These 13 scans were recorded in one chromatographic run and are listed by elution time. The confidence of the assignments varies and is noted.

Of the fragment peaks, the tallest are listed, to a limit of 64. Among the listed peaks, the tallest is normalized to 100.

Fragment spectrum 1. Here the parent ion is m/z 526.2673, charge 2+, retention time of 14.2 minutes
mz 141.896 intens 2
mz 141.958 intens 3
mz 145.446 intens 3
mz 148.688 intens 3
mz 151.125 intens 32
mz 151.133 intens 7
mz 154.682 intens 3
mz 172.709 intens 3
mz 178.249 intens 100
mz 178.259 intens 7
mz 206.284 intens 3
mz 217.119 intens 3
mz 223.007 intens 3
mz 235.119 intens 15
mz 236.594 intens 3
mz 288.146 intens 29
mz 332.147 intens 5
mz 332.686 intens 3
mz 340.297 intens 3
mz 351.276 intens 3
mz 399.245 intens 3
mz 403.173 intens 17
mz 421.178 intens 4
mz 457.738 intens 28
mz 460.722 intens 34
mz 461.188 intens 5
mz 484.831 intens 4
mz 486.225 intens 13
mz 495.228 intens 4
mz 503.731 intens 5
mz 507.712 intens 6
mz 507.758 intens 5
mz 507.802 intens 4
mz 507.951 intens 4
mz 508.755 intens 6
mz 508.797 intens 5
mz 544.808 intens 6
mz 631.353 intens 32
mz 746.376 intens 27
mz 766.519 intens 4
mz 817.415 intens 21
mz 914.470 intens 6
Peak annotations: y5 (631.353) | y6 +D (746.376) | y7 +A (817.415) | y8 +P (914.470) | y8++ (457.738) | b2 +HP (235.119) | b4 +AD (421.178) | b8++ (460.722) | b3-H2O (288.146) | b4-H2O (403.173)
Sequence: HPADNRTQI [0.95]
Calculated mass: 1050.5207 Da | Intensity explained: 45% | Observed mass: 1050.520 Da | Order taken from the database: N5-Q8

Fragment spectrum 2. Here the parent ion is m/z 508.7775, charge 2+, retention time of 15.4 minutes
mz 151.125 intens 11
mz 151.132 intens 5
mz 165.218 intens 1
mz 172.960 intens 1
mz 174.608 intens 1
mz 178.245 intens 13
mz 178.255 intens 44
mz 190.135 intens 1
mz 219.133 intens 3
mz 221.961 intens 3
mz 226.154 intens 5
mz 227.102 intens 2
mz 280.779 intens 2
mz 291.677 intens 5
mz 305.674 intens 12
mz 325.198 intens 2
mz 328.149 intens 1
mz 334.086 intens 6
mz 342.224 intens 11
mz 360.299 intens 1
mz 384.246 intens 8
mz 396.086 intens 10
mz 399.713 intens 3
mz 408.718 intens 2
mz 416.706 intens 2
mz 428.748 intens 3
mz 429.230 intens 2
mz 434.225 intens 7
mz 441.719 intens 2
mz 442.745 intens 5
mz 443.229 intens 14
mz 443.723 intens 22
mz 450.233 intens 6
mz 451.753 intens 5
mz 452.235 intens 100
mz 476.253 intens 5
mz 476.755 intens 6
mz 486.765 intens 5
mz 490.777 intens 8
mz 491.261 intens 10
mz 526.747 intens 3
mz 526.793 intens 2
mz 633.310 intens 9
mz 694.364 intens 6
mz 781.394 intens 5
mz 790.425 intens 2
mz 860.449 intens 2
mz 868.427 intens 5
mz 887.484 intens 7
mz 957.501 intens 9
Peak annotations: -
Sequence: no confident match
Observed mass: 1015.540 Da

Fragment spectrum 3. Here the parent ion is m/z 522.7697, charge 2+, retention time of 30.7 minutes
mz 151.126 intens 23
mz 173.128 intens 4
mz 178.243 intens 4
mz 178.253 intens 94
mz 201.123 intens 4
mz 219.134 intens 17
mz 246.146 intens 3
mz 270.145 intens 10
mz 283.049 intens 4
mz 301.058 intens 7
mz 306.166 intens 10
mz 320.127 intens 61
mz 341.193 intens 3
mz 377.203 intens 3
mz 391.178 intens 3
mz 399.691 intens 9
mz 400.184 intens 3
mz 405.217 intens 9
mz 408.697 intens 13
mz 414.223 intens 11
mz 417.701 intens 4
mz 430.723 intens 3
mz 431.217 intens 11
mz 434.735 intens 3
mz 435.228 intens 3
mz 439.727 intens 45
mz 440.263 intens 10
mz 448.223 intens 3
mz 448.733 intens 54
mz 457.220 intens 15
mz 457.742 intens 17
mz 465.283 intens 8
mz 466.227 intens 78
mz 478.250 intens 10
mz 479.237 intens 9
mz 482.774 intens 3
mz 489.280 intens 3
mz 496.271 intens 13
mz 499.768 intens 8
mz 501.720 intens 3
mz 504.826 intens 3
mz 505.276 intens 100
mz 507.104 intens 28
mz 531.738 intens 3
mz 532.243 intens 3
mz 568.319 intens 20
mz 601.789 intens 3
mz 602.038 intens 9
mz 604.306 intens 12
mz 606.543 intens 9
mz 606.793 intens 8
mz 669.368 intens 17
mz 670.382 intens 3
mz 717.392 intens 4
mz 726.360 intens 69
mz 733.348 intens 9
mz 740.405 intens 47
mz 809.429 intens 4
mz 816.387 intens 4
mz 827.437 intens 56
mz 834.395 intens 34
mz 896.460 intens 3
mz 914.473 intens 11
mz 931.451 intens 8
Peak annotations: y2 +NL (246.146) | y4 +RS (489.280) | y5 +D (604.306) | y6 +E (733.348) | y7 +T (834.395) | y7++ (417.701) | y8 +P (931.451) | y8++ (466.227) | b8++ (457.220) | y7-H2O (816.387) | y7-H2O++ (408.697) | b8-H2O++ (448.223)
Sequence: LPTEDRSNL [0.99]
Calculated mass: 1043.5247 Da | Intensity explained: 17% | Observed mass: 1043.525 Da | Order taken from the database: R6-S7

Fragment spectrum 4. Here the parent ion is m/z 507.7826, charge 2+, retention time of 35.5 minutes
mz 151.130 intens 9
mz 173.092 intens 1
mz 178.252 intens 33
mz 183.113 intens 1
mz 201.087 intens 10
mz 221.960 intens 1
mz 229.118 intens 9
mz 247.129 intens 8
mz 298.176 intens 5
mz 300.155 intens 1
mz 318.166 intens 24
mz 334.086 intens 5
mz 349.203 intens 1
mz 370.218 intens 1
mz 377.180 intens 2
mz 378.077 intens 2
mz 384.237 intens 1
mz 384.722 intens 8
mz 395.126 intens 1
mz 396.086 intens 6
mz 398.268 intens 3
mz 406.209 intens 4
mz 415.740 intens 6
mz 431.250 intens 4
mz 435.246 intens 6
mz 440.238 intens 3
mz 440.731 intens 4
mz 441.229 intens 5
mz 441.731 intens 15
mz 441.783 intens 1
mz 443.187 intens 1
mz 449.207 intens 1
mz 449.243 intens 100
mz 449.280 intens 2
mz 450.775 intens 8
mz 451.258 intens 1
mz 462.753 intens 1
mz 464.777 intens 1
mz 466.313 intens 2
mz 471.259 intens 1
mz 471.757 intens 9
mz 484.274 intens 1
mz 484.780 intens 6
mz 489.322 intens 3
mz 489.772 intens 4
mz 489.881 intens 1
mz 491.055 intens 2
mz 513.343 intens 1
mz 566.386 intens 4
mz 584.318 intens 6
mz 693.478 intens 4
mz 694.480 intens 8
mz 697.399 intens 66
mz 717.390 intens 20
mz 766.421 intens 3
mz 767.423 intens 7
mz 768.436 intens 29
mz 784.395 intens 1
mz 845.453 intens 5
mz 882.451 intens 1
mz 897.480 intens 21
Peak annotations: y2 +EV (247.129) | y3 +A (318.166) | y4 +I (431.250) | b3 +RVQ (384.237) | b5 +EA (584.318) | b6 +I (697.399) | b6++ (349.203) | b7 +A (768.436) | b7++ (384.722) | b8 +E (897.480) | b8++ (449.243) | y2-H2O (229.118) | y3-H2O (300.155) | y5-H2O (484.274) | b8-H2O++ (440.238) | b8-NH3++ (440.731) | internal EA-CO (173.092) | internal EA (201.087)
Sequence: RVQEAIAEV [0.90]
Calculated mass: 1013.5506 Da | Intensity explained: 60% | Observed mass: 1013.551 Da | Order taken from the database: R1-Q3, E4-A5

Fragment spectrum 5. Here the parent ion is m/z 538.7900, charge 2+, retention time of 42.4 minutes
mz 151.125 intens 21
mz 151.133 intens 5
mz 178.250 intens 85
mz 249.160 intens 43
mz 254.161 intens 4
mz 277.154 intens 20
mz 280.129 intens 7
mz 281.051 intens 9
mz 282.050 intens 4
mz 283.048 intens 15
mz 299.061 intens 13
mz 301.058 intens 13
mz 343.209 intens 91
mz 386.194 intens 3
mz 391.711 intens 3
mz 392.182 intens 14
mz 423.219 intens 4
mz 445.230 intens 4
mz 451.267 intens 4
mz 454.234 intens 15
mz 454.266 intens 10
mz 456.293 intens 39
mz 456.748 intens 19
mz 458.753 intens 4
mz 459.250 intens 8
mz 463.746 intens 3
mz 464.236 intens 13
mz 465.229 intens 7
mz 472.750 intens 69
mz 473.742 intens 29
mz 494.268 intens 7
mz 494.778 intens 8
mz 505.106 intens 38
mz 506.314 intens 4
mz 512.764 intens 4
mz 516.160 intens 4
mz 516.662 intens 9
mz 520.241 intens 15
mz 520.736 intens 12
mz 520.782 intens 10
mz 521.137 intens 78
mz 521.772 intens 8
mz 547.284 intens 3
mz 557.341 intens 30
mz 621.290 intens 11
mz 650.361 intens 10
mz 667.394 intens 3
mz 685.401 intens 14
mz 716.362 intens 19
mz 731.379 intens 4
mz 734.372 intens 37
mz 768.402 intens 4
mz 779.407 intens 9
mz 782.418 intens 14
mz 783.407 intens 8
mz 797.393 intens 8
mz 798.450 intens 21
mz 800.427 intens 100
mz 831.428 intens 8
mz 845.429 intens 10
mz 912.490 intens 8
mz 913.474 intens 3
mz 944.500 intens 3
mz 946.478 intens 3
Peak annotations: y3 +PRA (343.209) | y4 +L (456.293) | y5 +T (557.341) | y6 +Q (685.401) | y7 +D (800.427) | b2 +YL (277.154) | b3 +D (392.182) | b4 +Q (520.241) | b5 +T (621.290) | b6 +L (734.372) | b7 +P (831.428) | b8++ +R (494.268) | y6-H2O (667.394) | y7-H2O (782.418) | y7-NH3 (783.407) | y7-H2O++ (391.711) | b6-H2O (716.362) | a2 (249.160) | internal PR (254.161)
Sequence: YLDQTLPRA [0.99]
Calculated mass: 1075.5662 Da | Intensity explained: 43% | Observed mass: 1075.565 Da | Order taken from the database: Y1-L2
Probably mixed in: GLQEAQYRL [z=2] - y3 (451.267) | y5 (650.361) | y6 (779.407) | b8 (946.478)

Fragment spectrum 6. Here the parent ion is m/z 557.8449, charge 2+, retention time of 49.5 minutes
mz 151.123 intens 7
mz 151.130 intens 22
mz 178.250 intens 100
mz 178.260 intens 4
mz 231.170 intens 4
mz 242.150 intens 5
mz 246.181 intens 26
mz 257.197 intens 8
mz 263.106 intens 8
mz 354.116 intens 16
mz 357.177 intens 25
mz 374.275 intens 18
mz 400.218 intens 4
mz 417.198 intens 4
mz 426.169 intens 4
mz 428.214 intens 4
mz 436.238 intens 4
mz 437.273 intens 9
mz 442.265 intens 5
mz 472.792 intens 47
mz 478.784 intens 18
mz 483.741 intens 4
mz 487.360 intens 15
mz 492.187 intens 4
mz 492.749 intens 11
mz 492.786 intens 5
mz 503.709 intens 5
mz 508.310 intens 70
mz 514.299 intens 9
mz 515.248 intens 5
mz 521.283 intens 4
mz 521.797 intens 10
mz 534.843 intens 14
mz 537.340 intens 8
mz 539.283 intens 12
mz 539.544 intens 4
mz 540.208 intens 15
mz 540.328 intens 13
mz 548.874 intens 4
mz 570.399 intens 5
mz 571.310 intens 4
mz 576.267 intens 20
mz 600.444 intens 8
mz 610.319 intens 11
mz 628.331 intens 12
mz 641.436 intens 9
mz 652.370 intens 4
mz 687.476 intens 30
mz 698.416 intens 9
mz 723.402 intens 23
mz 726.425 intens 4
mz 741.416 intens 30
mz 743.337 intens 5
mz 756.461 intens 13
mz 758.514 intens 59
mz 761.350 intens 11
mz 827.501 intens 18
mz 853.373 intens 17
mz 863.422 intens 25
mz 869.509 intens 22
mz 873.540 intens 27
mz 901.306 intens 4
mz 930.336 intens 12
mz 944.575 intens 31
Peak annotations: y2 +KV (246.181) | y3 +K (374.275) | y4 +L (487.360) | y5 +L (600.444) | y6 +S (687.476) | y7 +A (758.514) | y8 +D (873.540) | y8++ (437.273) | y9 +A (944.575) | y9++ (472.792) | b3 +GLA (242.150) | b4 +D (357.177) | b5 +A (428.214) | b6 +S (515.248) | b7 +L (628.331) | b8 +L (741.416) | b9 +K (869.509) | b7-H2O (610.319) | b8-H2O (723.402) | a5 (400.218) | internal KK (257.197)
Sequence: GLADASLLKKV [0.99]
Calculated mass: 1113.6758 Da | Intensity explained: 43% | Observed mass: 1113.675 Da | Order taken from the database: G1-L2, K10-V11

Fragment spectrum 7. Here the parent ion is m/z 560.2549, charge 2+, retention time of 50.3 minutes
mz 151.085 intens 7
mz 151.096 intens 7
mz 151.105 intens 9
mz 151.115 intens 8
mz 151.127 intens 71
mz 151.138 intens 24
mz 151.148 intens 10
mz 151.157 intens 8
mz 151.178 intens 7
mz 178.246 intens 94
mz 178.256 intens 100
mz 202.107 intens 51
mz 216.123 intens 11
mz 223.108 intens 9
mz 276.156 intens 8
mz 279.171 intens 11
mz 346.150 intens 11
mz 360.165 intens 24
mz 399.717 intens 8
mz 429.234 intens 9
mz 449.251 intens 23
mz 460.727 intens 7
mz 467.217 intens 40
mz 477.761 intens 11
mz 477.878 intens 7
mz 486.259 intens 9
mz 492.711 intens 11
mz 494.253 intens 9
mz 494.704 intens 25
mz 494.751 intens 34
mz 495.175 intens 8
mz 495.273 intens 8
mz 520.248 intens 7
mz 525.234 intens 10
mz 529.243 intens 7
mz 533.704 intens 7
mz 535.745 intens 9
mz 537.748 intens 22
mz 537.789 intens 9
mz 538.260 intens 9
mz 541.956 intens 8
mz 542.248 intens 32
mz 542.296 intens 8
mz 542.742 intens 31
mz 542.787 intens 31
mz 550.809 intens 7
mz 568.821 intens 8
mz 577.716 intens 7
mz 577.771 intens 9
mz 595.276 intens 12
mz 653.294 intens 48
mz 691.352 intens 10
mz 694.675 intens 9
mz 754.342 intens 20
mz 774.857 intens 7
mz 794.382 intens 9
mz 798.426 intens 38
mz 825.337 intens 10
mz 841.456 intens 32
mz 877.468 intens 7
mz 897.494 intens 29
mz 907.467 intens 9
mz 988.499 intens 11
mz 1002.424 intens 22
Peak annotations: y4 (467.217) | y5 +Q (595.276) | b4 (525.234) | b5 +Q (653.294) | b6 +T (754.342) | b8 +TM[Oxidation] (1002.424)
Sequence: FVDYQTTM[Oxidation]V [0.50]
Observed mass: 1118.495 Da

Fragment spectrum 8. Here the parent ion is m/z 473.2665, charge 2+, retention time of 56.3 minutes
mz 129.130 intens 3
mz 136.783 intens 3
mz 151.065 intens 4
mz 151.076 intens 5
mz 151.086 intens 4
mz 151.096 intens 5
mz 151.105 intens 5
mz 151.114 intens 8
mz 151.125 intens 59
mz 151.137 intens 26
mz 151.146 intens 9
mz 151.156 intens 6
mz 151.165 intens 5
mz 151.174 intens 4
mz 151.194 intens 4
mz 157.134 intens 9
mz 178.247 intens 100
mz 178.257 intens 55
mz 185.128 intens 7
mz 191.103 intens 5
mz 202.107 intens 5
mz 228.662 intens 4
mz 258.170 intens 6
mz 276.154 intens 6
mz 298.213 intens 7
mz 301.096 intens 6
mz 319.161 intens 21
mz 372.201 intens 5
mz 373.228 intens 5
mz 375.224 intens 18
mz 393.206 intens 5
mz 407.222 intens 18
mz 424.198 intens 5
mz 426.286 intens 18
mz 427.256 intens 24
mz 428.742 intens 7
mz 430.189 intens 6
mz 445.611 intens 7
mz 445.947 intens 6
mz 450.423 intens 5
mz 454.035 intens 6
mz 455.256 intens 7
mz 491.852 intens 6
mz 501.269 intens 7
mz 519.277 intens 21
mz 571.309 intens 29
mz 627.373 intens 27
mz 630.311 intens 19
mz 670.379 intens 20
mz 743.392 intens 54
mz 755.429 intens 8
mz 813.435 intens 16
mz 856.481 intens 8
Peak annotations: y2 +TA (191.103) | y3 +Q (319.161) | y5 +SL (519.277) | b2 +AI (185.128) | b3 +L (298.213) | b4 +E (427.256) | b6 +SL (627.373) | b7 +Q (755.429) | b8 +T (856.481) | y5-H2O (501.269) | y6-H2O (630.311) | y7-H2O (743.392) | a2 (157.134)
Sequence: AILESLQTA [0.99]
Calculated mass: 944.5179 Da | Intensity explained: 30% | Observed mass: 944.518 Da | Order taken from the database: A1-I2, S5-L6

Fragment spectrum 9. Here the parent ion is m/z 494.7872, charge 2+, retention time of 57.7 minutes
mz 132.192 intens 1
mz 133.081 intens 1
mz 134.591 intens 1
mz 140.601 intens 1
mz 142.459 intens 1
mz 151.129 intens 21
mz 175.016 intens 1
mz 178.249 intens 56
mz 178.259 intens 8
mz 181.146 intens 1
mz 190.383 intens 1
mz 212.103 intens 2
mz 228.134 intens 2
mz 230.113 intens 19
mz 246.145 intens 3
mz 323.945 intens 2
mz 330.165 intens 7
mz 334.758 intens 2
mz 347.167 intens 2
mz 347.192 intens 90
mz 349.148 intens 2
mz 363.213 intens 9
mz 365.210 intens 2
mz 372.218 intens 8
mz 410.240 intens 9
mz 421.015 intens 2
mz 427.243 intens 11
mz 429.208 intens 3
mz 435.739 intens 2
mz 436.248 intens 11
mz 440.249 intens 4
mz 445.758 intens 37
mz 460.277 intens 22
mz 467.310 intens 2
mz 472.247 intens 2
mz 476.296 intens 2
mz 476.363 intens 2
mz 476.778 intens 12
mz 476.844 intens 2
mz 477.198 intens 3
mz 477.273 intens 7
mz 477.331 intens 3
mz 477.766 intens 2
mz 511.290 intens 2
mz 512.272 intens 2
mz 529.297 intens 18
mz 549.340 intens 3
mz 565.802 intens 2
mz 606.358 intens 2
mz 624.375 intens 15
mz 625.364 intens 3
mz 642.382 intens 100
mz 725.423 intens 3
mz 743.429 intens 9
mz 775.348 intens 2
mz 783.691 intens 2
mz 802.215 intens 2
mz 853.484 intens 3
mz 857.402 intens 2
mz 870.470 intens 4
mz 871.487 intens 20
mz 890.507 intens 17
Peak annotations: y2 +QV (246.145) | y3 +T (347.192) | y4 +L (460.277) | b2 +QT (230.113) | b5 +SLV (529.297) | b6 +L (642.382) | b7 +T (743.429) | b8 +Q (871.487) | y2-H2O (228.134) | y3-NH3 (330.165) | b2-H2O (212.103) | b5-H2O (511.290) | b5-NH3 (512.272) | b6-H2O (624.375) | b7-H2O (725.423) | b8-H2O (853.484)
Sequence: QTSLVLTQV [0.85] / QLSTVITQV [0.10]
The fragments do not clearly separate these candidates.
Calculated mass: 987.5601 Da | Intensity explained: 54% | Observed mass: 987.560 Da | Order taken from the database: Q1-T2, S3-V5

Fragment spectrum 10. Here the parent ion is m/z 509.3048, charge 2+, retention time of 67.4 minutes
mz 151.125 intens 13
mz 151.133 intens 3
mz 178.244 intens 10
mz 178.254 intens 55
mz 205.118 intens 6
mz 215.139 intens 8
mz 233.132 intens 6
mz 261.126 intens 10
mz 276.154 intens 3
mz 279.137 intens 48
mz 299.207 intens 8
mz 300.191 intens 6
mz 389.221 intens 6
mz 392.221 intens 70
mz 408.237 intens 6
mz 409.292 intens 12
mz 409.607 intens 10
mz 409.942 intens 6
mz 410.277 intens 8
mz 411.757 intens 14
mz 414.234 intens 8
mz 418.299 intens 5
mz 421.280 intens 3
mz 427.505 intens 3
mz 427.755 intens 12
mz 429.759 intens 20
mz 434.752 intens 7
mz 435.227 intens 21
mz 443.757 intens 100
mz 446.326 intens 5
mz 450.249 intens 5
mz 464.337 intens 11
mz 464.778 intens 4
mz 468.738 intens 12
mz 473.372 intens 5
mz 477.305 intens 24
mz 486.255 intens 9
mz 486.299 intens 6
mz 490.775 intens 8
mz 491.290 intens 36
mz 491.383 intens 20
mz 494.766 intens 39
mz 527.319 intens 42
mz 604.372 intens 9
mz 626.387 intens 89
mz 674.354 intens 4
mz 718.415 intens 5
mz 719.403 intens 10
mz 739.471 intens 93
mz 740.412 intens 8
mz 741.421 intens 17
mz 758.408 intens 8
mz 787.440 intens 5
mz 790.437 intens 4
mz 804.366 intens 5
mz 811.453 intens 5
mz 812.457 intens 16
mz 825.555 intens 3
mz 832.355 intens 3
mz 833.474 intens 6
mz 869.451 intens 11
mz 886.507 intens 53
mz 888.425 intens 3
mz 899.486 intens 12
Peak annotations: y2 +M[Oxidation]L (279.137) | y3 +L (392.221) | y4 +V (491.290) | y5 +L (604.372) | y6 +D (719.403) | y7 +A (790.437) | b3 +KVA (299.207) | b4 +D (414.234) | b5 +L (527.319) | b6 +V (626.387) | b7 +L (739.471) | b8 +M[Oxidation] (886.507) | b8++ (443.757) | y2-CH4SO (215.139) | y2-H2O (261.126) | b8-H2O++ (434.752) | p-CH4SO++ (477.305)
Sequence: KVADLVLM[Oxidation]L [0.99]
Calculated mass: 1016.5940 Da | Intensity explained: 57% | Observed mass: 1016.595 Da | Order taken from the database: K1-V2

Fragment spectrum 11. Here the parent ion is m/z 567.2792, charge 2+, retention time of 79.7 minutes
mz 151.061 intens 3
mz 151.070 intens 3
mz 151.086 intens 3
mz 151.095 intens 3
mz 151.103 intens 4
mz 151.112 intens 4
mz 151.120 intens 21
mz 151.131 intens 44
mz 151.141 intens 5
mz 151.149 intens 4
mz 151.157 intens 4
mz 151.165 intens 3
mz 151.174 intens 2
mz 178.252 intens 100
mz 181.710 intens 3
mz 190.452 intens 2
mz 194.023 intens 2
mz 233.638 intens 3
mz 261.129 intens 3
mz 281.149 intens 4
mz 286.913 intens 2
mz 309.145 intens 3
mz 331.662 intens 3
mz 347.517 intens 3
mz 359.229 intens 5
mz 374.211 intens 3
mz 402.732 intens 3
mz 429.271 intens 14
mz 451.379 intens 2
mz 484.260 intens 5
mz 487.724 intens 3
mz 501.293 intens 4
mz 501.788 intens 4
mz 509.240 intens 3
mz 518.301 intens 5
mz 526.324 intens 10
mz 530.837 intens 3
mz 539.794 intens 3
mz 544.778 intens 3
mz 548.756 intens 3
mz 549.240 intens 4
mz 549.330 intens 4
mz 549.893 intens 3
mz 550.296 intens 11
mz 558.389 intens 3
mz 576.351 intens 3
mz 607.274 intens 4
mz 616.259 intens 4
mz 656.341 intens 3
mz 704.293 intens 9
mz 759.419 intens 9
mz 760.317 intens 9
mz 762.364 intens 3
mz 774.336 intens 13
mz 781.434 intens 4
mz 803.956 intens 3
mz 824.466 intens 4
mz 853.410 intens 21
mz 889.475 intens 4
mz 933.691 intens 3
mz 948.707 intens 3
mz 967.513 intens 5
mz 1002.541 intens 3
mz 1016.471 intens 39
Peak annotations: y2 +YV (281.149) | y5 +DGY (616.259) | y7 +GS (760.317) | b5 (518.301) | b8 +DGY (853.410) | b9 +Y (1016.471)
Sequence: LLFGSDGYYV [0.50]
Observed mass: 1132.544 Da

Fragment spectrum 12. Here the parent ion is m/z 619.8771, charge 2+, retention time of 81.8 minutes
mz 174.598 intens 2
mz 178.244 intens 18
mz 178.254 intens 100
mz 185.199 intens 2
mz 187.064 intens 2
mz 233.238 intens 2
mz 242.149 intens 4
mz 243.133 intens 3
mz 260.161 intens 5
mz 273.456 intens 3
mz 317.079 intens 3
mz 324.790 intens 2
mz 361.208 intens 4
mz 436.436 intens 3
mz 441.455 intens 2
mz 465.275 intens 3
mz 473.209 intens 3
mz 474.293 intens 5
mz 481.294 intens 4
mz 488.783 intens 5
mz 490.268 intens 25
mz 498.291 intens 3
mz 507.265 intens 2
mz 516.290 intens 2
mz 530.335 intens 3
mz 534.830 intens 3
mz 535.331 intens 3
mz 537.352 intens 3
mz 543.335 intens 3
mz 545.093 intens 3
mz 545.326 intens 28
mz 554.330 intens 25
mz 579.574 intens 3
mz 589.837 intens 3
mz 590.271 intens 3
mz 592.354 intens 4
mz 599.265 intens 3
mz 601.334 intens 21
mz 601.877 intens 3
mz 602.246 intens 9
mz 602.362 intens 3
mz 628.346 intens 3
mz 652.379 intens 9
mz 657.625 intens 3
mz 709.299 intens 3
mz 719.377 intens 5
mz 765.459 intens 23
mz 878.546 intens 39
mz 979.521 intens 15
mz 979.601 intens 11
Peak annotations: y2 +QL (260.161) | y3 +T (361.208) | y4 +L (474.293) | b5 (537.352) | b6 +D (652.379) | b7 +I (765.459) | b8 +L (878.546) | b9 +T (979.601) | b10++ +Q (554.330) | y2-H2O (242.149) | y2-NH3 (243.133) | b9-H2O++ (481.294) | b10-H2O++ (545.326)
Sequence: LPRVADILTQL [0.99]
Calculated mass: 1237.7394 Da | Intensity explained: 37% | Observed mass: 1237.740 Da | Order taken from the database: L1-A5

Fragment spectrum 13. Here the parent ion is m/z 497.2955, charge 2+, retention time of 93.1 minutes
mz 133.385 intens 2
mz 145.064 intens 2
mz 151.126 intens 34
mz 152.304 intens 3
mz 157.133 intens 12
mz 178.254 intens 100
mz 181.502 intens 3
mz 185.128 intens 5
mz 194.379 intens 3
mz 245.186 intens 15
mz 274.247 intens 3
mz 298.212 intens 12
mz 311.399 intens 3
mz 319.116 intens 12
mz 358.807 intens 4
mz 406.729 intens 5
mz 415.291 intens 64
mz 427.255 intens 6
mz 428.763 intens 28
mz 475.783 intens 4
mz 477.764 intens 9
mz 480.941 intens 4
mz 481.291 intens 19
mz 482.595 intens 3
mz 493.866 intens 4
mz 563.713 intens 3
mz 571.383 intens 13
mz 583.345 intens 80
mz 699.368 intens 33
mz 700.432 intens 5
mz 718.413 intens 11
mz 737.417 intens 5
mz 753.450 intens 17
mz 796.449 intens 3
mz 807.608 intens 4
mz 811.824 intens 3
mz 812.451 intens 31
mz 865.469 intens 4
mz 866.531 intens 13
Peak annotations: -
Sequence: unknown
Observed mass: 992.576 Da

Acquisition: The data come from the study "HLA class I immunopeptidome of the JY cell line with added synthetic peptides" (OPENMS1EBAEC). The sample under study is from Homo sapiens. HLA class I immunopeptidome of the JY cell line was measured with synthetic tumor-associated peptides (TUMAPs) spiked in at different amounts. The design is a dilution series of the added peptides with triplicate runs per level. Conditions of this sample: strain: JY cell line. These peptides were analyzed without prior protease digestion. Fragmentation | CID.